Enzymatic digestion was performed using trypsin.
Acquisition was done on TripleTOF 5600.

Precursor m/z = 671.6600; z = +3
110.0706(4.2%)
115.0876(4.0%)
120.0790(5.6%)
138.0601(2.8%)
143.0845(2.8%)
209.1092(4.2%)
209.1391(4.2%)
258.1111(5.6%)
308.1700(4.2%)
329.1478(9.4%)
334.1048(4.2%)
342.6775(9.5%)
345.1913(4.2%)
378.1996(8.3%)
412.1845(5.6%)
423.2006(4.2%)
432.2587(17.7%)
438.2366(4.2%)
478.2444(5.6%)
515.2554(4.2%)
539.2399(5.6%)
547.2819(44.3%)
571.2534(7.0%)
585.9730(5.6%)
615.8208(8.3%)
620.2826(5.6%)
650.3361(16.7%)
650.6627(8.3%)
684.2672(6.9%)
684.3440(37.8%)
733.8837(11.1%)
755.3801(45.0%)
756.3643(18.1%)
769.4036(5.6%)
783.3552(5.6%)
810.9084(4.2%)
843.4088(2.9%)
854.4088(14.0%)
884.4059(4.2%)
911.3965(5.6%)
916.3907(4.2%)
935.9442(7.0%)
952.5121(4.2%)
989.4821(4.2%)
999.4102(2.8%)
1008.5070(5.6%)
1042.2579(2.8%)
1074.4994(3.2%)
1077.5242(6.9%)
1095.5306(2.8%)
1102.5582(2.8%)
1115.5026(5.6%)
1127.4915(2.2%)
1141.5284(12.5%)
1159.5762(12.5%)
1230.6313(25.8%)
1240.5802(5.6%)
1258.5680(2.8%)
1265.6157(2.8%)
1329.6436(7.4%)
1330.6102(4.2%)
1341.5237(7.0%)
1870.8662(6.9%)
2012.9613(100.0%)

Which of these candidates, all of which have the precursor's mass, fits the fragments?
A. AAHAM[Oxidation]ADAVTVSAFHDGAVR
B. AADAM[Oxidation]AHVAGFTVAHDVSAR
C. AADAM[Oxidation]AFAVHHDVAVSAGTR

B = AADAM[Oxidation]AHVAGFTVAHDVSAR. Matches among the b and y ions: 5 for A, 23 for B and 7 for C.

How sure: 0.99
Interpreted peaks:
* 110.0706 = H immonium
* 115.0876 = a2
* 120.0790 = F immonium
* 258.1111 = b3
* 308.1700 = internal AHV
* 329.1478 = b4
* 334.1048 = internal DAM[Oxidation]
* 342.6775 = y6^2+
* 378.1996 = y7^2+
* 412.1845 = b5-CH4SO
* 423.2006 = internal VAHD
* 432.2587 = y4
* 478.2444 = y9^2+
* 547.2819 = y5
* 571.2534 = b12-H2O^2+
* 615.8208 = y12^2+
* 620.2826 = b7-CH4SO
* 684.2672 = b7
* 684.3440 = y6
* 733.8837 = y14^2+
* 755.3801 = y7
* 769.4036 = y15^2+
* 783.3552 = b8
* 884.4059 = b18^2+
* 911.3965 = b10
* 935.9442 = y18^2+
* 1095.5306 = b12-CH4SO
* 1102.5582 = y10
* 1141.5284 = b12-H2O
* 1159.5762 = y11
* 1230.6313 = y12
* 1240.5802 = b13-H2O
* 1258.5680 = b13
* 1329.6436 = b14
* 1870.8662 = y18
* 2012.9613 = precursor